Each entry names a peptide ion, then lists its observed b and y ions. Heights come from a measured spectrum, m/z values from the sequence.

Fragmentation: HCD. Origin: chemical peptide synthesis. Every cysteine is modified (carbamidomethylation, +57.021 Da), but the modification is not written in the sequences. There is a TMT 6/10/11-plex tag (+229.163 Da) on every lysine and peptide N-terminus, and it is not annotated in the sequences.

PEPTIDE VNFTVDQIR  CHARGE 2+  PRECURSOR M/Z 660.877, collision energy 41
175.119/70.0 y1+
288.203/11.0 y2+
329.239/32.0 b1+
416.262/100.0 y3+
443.282/40.0 b2+
531.289/7.0 y4+
590.350/33.0 b3+
630.357/8.0 y5+
691.398/42.0 b4+
731.405/8.0 y6+
790.466/12.0 b5+
878.473/10.0 y7+
905.493/44.0 b6+
992.516/21.0 y8+
1033.552/9.0 b7+

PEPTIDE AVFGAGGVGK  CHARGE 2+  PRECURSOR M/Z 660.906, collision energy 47
301.207/100.0 b1+
376.276/11.0 y1+
400.276/37.0 b2+
433.297/21.0 y2+
532.366/4.0 y3+
547.344/10.0 b3+
589.387/4.0 y4+
604.366/11.0 b4+
646.409/7.0 y5+
675.403/4.0 b5+
717.446/3.0 y6+
732.424/4.0 b6+
774.467/6.0 y7+
789.446/6.0 b7+
888.514/1.0 b8+
921.536/4.0 y8+
1020.604/1.0 y9+

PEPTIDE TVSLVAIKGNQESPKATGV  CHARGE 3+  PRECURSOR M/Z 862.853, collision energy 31
331.218/50.0 b1+
430.286/50.0 b2+
517.318/25.0 b3+
630.402/50.0 b4+
635.929/100.0 b8++
721.461/50.0 b10++
729.471/50.0 b5+
785.490/50.0 b11++
800.508/50.0 b6+
801.503/75.0 y6+
837.483/50.0 y12++
850.011/100.0 b12++
888.535/50.0 y7+
893.527/50.0 b13++
894.025/50.0 y13++
929.544/50.0 y14++
1079.136/50.0 y17++
1128.670/25.0 y18++

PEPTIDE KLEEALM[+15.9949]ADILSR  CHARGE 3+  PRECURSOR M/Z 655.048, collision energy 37
175.119/39.4 y1+
262.151/7.6 y2+
294.218/18.2 b1++
350.760/13.6 b2++
375.235/7.6 y3+
415.281/53.0 b3++
479.802/80.3 b4++
488.319/100.0 y4+
515.321/90.9 b5++
571.863/74.2 b6++
587.428/4.5 b1+
603.346/12.1 y5+
645.381/15.1 b7++
674.383/27.3 y6+
680.899/4.5 b8++
700.512/1.5 b2+
738.413/48.5 b9++
794.955/6.1 b10++
821.419/6.1 y7+
829.555/3.0 b3+
851.497/1.5 b11++
895.013/4.5 b12++
934.503/3.0 y8+
958.597/7.6 b4+
1005.540/3.0 y9+
1029.635/7.6 b5+
1134.582/3.0 y10+
1142.719/3.0 b6+
1588.902/1.5 b10+

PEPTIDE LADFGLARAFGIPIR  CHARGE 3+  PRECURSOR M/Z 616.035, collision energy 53
175.119/100.0 y1+
288.203/5.0 y2+
343.254/33.0 b1+
385.256/28.0 y3+
414.291/20.0 b2+
498.340/3.0 y4+
529.318/95.0 b3+
537.319/7.0 b8++
555.361/11.0 y5+
572.837/2.0 b9++
646.372/2.0 b10++
659.393/2.0 y12++
674.882/8.0 b11++
676.387/14.0 b4+
702.430/10.0 y6+
733.408/38.0 b5+
773.467/10.0 y7+
846.492/8.0 b6+
917.529/4.0 b7+

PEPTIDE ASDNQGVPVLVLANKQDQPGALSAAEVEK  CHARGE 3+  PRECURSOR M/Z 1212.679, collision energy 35
301.207/14.0 b1+
376.276/47.0 y1+
388.239/5.0 b2+
503.266/47.0 b3+
505.318/22.0 y2+
604.387/17.0 y3+
617.309/7.0 b4+
733.429/10.0 y4+
745.368/16.0 b5+
802.389/35.0 b6+
804.466/10.0 y5+
875.504/15.0 y6+
901.458/100.0 b7+
962.536/20.0 y7+
983.080/13.0 b15++
1015.070/10.0 y15++
1075.620/8.0 y8+
1104.623/61.0 b17++
1107.610/13.0 y17++
1146.657/6.0 y9+
1168.652/50.0 b18++
1203.678/20.0 y10+
1210.663/16.0 b10+
1213.686/10.0 y19++
1300.731/51.0 y11+
1368.289/38.0 y22++
1428.790/10.0 y12+
1543.817/7.0 y13+
1567.385/8.0 y26++

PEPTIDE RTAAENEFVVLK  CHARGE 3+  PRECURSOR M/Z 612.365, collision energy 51
193.639/5.0 b1++
244.163/8.0 b2++
279.682/7.0 b3++
315.200/10.0 b4++
344.252/30.0 y4++
376.276/100.0 y1+
379.722/50.0 b5++
386.271/19.0 b1+
436.743/45.0 b6++
489.360/75.0 y2+
501.264/27.0 b7++
558.356/9.0 b3+
574.799/3.0 b8++
588.428/32.0 y3+
629.393/12.0 b4+
687.497/7.0 y4+
758.436/27.0 b5+
834.565/1.0 y5+
872.479/26.0 b6+
1001.521/17.0 b7+
1148.590/2.0 b8+

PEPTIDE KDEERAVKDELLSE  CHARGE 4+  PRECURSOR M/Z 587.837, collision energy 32
148.060/13.0 y1+
235.092/17.0 y2+
294.218/5.0 b1++
351.731/11.0 b2++
581.332/2.0 y8++
587.015/16.0 b9+++
587.428/100.0 b1+
630.030/11.0 b10+++
667.724/21.0 b11+++
705.419/20.0 b12+++
734.430/7.0 b13+++
823.944/4.0 y12++

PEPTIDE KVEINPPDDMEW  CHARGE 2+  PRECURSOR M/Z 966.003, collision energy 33
205.097/5.0 y1+
334.140/2.0 y2+
570.363/29.0 b6++
587.428/18.0 b1+
618.889/1.0 b7++
676.403/27.0 b8++
686.497/9.0 b2+
733.916/87.0 b9++
792.287/7.0 y6+
799.437/19.0 b10++
815.539/33.0 b3+
863.958/28.0 b11++
889.340/73.0 y7+
928.623/26.0 b4+
1003.383/2.0 y8+
1042.666/100.0 b5+
1139.719/2.0 b6+
1351.799/1.0 b8+
1466.826/3.0 b9+
1597.866/1.0 b10+